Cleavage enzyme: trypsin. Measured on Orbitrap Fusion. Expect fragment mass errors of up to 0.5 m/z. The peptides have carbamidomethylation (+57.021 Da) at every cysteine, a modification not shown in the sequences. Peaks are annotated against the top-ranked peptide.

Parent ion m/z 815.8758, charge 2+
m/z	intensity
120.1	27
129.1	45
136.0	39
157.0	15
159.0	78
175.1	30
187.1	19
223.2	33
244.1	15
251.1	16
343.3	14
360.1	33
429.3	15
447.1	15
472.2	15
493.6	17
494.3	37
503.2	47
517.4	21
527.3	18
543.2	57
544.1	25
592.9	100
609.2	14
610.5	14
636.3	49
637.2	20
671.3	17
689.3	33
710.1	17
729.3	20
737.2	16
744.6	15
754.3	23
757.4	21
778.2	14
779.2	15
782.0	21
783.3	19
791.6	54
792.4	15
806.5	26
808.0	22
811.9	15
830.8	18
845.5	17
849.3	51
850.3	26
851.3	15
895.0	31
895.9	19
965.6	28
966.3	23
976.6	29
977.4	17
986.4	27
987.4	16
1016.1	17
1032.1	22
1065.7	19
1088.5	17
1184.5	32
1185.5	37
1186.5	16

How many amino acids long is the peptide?
13 residues in total.

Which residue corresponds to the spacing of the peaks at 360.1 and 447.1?
A residue mass of 87.0, that of serine (S), matches the observed gap of 87.0.

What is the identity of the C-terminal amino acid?
Arginine [R].

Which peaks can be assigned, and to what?
157.0 [y1-H2O], 159.0 [imm. W], 175.1 [y1], 360.1 [b2], 447.1 [b3], 503.2 [y4], 544.1 [b4], 592.9 [y10²⁺], 636.3 [y11²⁺], 689.3 [y6], 729.3 [y12²⁺], 754.3 [a6], 849.3 [y7], 850.3 [y7+i], 986.4 [y8], 987.4 [y8+i], 1184.5 [y10]

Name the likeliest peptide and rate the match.
(ac)-MWSPTHCSVTVQR (prob. 0.99)

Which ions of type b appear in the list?
b2, b3 and b4.

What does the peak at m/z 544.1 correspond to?
The peak at m/z 544.1 is assigned to b4, which represents the first 4 residues (MWSP), charge 1+.